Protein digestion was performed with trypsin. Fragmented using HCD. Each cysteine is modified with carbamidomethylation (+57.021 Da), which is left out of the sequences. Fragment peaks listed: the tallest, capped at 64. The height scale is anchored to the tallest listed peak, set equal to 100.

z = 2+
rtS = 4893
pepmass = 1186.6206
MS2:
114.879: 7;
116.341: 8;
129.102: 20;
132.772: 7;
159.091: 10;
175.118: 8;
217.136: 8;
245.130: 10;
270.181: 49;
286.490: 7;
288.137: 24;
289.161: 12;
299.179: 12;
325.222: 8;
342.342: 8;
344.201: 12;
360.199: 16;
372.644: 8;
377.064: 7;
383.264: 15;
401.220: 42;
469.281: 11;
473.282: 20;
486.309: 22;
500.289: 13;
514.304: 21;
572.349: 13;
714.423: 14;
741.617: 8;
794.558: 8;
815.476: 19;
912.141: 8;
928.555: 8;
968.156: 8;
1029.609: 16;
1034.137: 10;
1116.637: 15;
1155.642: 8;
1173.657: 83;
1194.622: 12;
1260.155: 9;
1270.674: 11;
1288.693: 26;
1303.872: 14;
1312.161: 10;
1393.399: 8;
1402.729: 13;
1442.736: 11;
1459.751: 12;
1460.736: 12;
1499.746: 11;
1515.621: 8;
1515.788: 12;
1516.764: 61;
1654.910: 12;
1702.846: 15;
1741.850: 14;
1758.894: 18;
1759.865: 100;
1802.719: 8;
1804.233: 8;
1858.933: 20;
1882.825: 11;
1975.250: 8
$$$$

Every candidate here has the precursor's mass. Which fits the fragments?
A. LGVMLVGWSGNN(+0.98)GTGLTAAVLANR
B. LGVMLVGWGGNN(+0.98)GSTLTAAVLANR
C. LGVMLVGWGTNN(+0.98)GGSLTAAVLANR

The peptide is LGVMLVGWGGNN(+0.98)GSTLTAAVLANR (B). How many b and y ions match? 15 for A, 21 for B and 16 for C.

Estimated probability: 0.98
Interpreted peaks: 159.091 -> immonium W | 175.118 -> y1 | 217.136 -> int(ML-CO) | 245.130 -> int(ML) | 270.181 -> b3 | 288.137 -> int(GVM) | 289.161 -> y2 | 344.201 -> int(VML) | 360.199 -> y3 | 401.220 -> b4 | 473.282 -> y4 | 486.309 -> a5 | 514.304 -> b5 | 572.349 -> y5 | 714.423 -> y7 | 815.476 -> y8 | 928.555 -> y9 | 1029.609 -> y10 | 1116.637 -> y11 | 1155.642 -> y12-H2O | 1173.657 -> y12 | 1270.674 -> y13-H2O | 1288.693 -> y13 | 1402.729 -> y14 | 1459.751 -> y15 | 1499.746 -> y16-NH3 | 1516.764 -> y16 | 1702.846 -> y17 | 1741.850 -> y18-H2O | 1759.865 -> y18 | 1858.933 -> y19